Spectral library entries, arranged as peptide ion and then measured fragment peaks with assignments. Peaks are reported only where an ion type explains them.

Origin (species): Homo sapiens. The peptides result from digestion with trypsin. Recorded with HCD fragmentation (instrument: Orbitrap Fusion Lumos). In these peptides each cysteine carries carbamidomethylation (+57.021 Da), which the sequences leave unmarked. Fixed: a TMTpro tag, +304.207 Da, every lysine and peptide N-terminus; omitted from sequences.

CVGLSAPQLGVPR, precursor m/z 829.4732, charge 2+
175.119 8 y1
255.145 32 y2-NH3
272.172 35 y2
305.214 13 tag ion
339.203 7 PQL internal
396.224 11 PQLG internal
428.262 14 y4
437.251 14 a1
465.246 72 b1
495.293 10 PQLGV internal
536.319 14 a2
541.346 9 y5
564.314 37 b2
621.336 26 b3
706.425 10 a4
734.420 35 b4
749.431 8 y7-NH3
766.457 48 y7
803.441 6 b5-H2O
820.468 11 precursor-H2O²⁺
821.452 36 b5
837.495 23 y8
864.495 8 a6
874.478 22 b6-H2O
892.489 72 b6
924.526 46 y9
1037.611 19 y10
1094.631 100 y11
1117.600 12 b8
1193.700 75 y12
1230.682 9 b9
1287.705 15 b10
1386.774 22 b11
ID confidence: very strong

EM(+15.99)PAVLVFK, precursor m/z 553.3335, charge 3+
120.081 5 immonium F
141.102 3 PA-CO internal
169.097 3 PA internal
185.165 10 VL-CO internal
213.160 5 VL internal
245.096 1 M(+15.99)P internal
268.166 3 PAV internal
299.698 3 y2²⁺
305.215 4 tag ion
434.258 14 b1
451.321 39 y1
517.295 5 b2-CH4SO
563.283 2 b2-H2O
581.293 100 b2
598.389 88 y2
685.385 7 b4-CH4SO
697.458 30 y3
721.388 4 a4
749.383 37 b4
784.453 9 b5-CH4SO
810.541 18 y4
820.456 5 a5
848.451 41 b5
897.537 4 b6-CH4SO
909.609 6 y5
961.535 13 b6
1060.603 1 b7
ID confidence: very strong

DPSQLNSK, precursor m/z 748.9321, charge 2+
295.140 2 PSQ-H2O internal
305.214 8 tag ion
313.151 3 PSQ internal
420.242 97 b1
426.235 2 PSQL internal
451.320 13 y1
538.353 18 y2
539.315 4 y7²⁺
540.278 2 PSQLN internal
576.331 2 a3
604.327 5 b3
635.369 2 y3-NH3
652.396 23 y3
704.391 4 a4
714.375 1 b4-H2O
732.385 14 b4
739.927 7 precursor-H2O²⁺
740.420 13 precursor-NH3²⁺
765.479 16 y4
817.474 3 a5
845.468 14 b5
876.512 3 y5-NH3
893.538 6 y5
931.517 2 a6
959.512 12 b6
980.570 4 y6
1046.543 5 b7
1059.611 5 y7-H2O
1060.597 8 y7-NH3
1077.622 100 y7
ID confidence: very strong

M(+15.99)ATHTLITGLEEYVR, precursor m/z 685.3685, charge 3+
110.071 34 immonium H
175.119 18 y1
239.114 7 TH internal
372.195 10 b4-H2O²⁺
381.200 36 b4²⁺
422.719 59 b5-H2O²⁺
431.724 62 b5²⁺
437.251 13 y3
452.252 7 b1
479.261 20 b6-H2O²⁺
488.267 15 b6²⁺
523.288 10 b2
544.808 7 b7²⁺
560.336 18 b3-CH4SO
566.293 13 y4
606.325 9 b3-H2O
624.336 29 b3
679.700 9 precursor-NH3³⁺
695.336 10 y5
808.419 9 y6
865.441 45 y7
966.488 100 y8
1079.572 68 y9
1192.656 47 y10
1293.704 30 y11
ID confidence: very strong

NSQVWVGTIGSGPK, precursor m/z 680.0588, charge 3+
159.092 55 immonium W
258.160 6 VW-CO internal
274.690 9 y2²⁺
286.155 7 VW internal
305.215 12 tag ion
337.712 8 y4-H2O²⁺
451.320 56 y1
548.373 45 y2
605.395 29 y3
634.348 42 b3
674.416 19 y4-H2O
692.426 17 y4
705.422 7 a4
731.437 7 y5-H2O
733.417 100 b4
749.448 59 y5
862.531 6 y6
919.495 43 b5
1018.563 16 b6
1020.600 7 y8
1075.584 7 b7
1158.621 16 b8-H2O
ID confidence: very strong